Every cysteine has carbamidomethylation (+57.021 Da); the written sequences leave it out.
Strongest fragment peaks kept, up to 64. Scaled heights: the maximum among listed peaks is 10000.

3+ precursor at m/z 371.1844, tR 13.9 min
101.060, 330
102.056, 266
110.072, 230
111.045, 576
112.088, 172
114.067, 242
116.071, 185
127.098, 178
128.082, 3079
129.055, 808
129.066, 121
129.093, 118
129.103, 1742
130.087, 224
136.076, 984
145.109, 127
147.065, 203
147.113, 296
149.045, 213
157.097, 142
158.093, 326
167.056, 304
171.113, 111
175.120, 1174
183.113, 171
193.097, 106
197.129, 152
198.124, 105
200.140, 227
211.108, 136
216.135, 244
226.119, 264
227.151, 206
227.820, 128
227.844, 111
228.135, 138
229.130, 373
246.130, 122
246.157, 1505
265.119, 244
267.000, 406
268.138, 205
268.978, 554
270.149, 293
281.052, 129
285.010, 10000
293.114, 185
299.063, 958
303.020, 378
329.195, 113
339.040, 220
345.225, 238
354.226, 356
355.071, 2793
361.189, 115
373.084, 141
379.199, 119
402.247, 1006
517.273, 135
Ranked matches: {"SKYESDGVAR": 0.99}
Monoisotopic mass: 1110.5306 Da
Share of listed intensity explained: 19%
Cleavages seen: 7 of 9
Observed mass: 1110.531 Da
Fragment annotation:
102.06 immonium E
112.09 immonium R-17
136.08 immonium Y
158.09 y1-17
175.12 y1
198.12 b2-18
216.14 b2
229.13 y2-17
246.16 y2
345.23 y3
361.19 b3-18
379.20 b3
402.25 y4
517.27 y5

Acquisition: The sample was obtained from Drosophila melanogaster. Sample details: extract: affinity pull-down. The protein sample was treated with trypsin for digestion. Tandem mass spectra were obtained on Q Exactive by means of HCD fragmentation.